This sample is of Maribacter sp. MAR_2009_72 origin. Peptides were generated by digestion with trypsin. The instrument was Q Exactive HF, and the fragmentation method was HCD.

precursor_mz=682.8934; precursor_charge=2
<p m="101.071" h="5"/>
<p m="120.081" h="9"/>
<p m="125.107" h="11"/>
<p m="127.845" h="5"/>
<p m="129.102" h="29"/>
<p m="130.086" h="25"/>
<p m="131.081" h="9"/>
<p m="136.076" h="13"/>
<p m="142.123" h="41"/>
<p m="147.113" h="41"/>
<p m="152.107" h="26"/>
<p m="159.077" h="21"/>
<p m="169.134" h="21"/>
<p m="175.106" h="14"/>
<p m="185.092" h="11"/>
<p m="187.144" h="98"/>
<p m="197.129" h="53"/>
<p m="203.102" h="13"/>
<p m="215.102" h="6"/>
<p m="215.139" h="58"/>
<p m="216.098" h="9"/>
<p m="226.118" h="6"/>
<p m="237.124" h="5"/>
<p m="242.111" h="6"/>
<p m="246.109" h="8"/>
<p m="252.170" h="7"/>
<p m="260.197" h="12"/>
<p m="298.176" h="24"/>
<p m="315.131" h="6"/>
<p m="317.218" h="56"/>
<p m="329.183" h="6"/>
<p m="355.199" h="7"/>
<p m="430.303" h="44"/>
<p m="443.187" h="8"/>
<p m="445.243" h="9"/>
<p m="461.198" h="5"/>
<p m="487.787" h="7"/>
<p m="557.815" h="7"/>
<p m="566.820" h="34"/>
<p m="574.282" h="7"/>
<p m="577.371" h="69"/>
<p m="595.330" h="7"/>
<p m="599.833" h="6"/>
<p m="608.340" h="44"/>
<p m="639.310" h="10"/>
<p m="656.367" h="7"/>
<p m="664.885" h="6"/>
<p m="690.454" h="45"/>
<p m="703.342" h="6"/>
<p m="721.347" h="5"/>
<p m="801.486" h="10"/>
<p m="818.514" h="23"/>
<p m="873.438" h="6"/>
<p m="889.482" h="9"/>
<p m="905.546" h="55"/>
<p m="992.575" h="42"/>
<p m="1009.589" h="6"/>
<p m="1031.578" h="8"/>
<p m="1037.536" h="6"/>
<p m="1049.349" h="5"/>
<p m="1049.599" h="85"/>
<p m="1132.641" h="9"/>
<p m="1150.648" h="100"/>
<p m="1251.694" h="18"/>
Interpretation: LTTGSSQIFLGLK
Match probability: 0.99
PTMs: none
Elemental formula: C62H105N15O19
Calculated mass: 1363.7711 Da
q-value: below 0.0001
Neutral mass: 1363.772 Da
Residues whose order the peaks leave open: none
Ions assigned:
101.07	imm. Q
120.08	imm. F
129.10	y_1-H2O
130.09	y_1-NH3
131.08	internal TG-CO
147.11	y_1
159.08	internal TG
175.11	internal TT-CO
185.09	internal TT-H2O
187.14	a_2
197.13	b_2-H2O
203.10	internal TT
215.14	b_2
216.10	internal SQ
246.11	internal TGS
260.20	y_2
298.18	b_3-H2O
317.22	y_3
329.18	internal SQI
355.20	b_4-H2O
430.30	y_4
487.79	y_9-H2O++
566.82	y_11-H2O++
577.37	y_5
690.45	y_6
801.49	y_7-NH3
818.51	y_7
905.55	y_8
992.58	y_9
1049.60	y_10
1132.64	y_11-H2O
1150.65	y_11
1251.69	y_12